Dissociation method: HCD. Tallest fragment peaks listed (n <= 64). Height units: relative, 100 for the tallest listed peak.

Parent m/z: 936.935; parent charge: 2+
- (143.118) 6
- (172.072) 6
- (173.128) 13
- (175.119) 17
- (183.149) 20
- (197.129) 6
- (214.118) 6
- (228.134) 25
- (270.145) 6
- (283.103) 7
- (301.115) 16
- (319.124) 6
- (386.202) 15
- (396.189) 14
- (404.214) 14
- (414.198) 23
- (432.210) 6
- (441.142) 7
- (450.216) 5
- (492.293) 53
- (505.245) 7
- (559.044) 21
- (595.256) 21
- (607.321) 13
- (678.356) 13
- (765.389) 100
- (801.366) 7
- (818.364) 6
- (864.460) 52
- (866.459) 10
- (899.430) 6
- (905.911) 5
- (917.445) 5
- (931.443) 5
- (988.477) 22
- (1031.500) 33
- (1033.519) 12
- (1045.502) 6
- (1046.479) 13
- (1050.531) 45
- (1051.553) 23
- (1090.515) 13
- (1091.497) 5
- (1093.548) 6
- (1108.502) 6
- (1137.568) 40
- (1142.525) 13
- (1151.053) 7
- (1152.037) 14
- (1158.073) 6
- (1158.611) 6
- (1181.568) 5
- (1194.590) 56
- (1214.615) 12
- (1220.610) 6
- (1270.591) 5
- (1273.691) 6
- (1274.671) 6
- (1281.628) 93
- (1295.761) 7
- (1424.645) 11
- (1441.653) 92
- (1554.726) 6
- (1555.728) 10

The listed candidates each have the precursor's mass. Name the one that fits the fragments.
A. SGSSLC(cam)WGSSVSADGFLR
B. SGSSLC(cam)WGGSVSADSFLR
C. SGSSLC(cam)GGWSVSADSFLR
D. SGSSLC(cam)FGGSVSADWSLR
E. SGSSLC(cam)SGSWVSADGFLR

SGSSLC(cam)SGSWVSADGFLR, option E. b and y ions that find a matching peak: 11 for A, 6 for B, 6 for C, 6 for D and 14 for E.

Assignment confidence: confident
Fragment assignments: 175.119 is y(1) +R, 492.293 is y(4) +GFL, 607.321 is y(5) +D, 678.356 is y(6) +A, 765.389 is y(7) +S, 864.460 is y(8) +V, 1050.531 is y(9) +W, 1137.568 is y(10) +S, 1194.590 is y(11) +G, 1281.628 is y(12) +S, 1441.653 is y(13) +C(cam), 1554.726 is y(14) +L, 319.124 is b(4), 432.210 is b(5) +L, 1033.519 is y(9)-NH3, 301.115 is b(4)-H2O, 414.198 is b(5)-H2O, 404.214 is a(5), 1555.728 is y(14)+i